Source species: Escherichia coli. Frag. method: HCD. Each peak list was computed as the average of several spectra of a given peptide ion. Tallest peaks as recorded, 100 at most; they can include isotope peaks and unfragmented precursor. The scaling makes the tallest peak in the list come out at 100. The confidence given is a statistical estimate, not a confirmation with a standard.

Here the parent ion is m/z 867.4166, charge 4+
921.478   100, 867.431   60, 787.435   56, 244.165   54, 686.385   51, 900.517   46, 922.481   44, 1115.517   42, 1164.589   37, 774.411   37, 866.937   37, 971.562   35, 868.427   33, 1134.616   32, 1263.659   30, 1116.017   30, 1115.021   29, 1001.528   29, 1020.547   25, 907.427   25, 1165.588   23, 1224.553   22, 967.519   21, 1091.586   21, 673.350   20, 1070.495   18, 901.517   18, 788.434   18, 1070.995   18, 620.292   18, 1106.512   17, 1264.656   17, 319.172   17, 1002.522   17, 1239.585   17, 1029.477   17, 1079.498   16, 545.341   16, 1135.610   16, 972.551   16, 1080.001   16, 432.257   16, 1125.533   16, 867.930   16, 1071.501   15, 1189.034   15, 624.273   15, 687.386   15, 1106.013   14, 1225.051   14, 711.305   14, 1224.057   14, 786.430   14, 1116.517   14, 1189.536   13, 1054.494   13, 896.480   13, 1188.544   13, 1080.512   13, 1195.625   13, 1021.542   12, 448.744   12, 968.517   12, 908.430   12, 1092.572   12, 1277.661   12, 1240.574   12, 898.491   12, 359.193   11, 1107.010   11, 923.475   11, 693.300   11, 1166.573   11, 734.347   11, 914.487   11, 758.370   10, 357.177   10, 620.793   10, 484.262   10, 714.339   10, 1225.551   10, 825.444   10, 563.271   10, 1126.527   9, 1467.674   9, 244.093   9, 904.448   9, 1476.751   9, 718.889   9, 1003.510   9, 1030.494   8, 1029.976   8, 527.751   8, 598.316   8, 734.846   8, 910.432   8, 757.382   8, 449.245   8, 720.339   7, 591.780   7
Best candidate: SLEANNGHDGTWIAHPGLADTAM[Oxidation]AVFNDILGSR
Reliability: 90%
Modifications: oxidation on M23; Monoisotopic mass: 3465.6372 Da; Intensity explained: 37%; Backbone bonds with an ion: 9 of 32; Taxon: Escherichia coli; Order not shown by the fragments: S1-T21, N27-D28, G31-R33
Explained peaks: 319.172 y3; 432.257 y4; 545.341 y5; 774.411 y7; 921.478 y8; 1020.547 y9; 1091.586 y10; 1079.498 b21^2; 1115.021 b22^2; 1188.544 b23^2; 1224.057 b24^2; 757.382 y7-17; 904.448 y8-17; 1070.495 b21-18^2; 1106.013 b22-18^2; 357.177 internal GLAD; 922.481 y8 iso1; 923.475 y8 iso2; 1021.542 y9 iso1; 1070.995 b21-18^2 iso1; 1071.501 b21-18^2 iso2; 1080.001 b21^2 iso1; 1080.512 b21^2 iso2; 1092.572 y10 iso1; 1106.512 b22-18^2 iso1; 1107.010 b22-18^2 iso2; 1115.517 b22^2 iso1; 1116.017 b22^2 iso2; 1116.517 b22^2 iso3; 1189.034 b23^2 iso1; 1189.536 b23^2 iso2; 1224.553 b24^2 iso1; 1225.051 b24^2 iso2; 1225.551 b24^2 iso3